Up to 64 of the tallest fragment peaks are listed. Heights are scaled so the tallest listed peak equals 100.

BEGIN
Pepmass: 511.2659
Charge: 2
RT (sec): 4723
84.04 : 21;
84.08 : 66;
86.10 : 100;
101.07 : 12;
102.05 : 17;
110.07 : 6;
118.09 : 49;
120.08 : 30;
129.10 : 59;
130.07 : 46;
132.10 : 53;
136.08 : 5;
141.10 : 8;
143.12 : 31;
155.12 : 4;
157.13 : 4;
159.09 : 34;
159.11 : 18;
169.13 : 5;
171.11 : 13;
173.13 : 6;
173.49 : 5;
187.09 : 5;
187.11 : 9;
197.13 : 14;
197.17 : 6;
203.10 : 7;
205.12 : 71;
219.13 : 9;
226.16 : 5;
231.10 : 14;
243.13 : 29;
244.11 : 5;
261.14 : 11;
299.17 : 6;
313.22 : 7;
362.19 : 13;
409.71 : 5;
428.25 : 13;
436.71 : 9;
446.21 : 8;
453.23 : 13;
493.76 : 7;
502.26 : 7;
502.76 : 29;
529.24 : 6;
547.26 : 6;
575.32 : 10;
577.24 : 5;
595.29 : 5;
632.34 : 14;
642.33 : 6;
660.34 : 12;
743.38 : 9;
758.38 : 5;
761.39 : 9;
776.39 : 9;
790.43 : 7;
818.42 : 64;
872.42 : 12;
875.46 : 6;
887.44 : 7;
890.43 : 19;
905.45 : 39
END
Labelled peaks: 132.10 y1, 261.14 y2, 362.19 y3, 171.11 b2, 299.17 b3, 446.21 b4, 547.26 b5, 660.34 b6, 761.39 b7, 890.43 b8, 243.13 y2-H2O, 529.24 b5-H2O, 642.33 b6-H2O, 743.38 b7-H2O, 872.42 b8-H2O, 143.12 a2, 502.26 p-H2O^2, 84.04 immonium E-H2O, 86.10 immonium L/I, 101.07 immonium Q, 102.05 immonium E
Likeliest peptide: GLQM[Oxidation]TLTEL
Posterior probability: 99%
Formula: C43H76N10O16S
Calculated monoisotopic mass: 1020.5161 Da
Precursor error: +1.1 ppm
Explained intensity: 35%
Backbone bonds with an ion: 7 of 8
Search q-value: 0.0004
Organism: Homo sapiens
Observed mass: 1020.517 Da
Stretches of unproven order: G1-L2
Another precursor seems to contribute: KIADFGWSV, charge 2, m/z 511.77; its peaks: 118.09 y1, 205.12 y2, 313.22 b3, 428.25 b4, 575.32 b5, 595.29 y5, 632.34 b6, 818.42 b7, 905.45 b8

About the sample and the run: Sample source (organism): Homo sapiens. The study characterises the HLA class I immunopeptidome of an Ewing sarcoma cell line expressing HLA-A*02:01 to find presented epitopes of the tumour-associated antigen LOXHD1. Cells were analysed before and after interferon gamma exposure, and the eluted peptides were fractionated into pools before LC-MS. Experimental condition: run type: fraction series; strain: SK-N-MC expressing HLA-A*02:01; material: cells; health: Ewing sarcoma; treatment: interferon gamma; dose: 100 IU/mL; time: 24 h; extract: HLA class I peptides (bb7.2 immunoprecipitation); fraction: 7. No protease step here; the peptides were measured undigested. Spectra were recorded on Orbitrap Fusion using HCD fragmentation.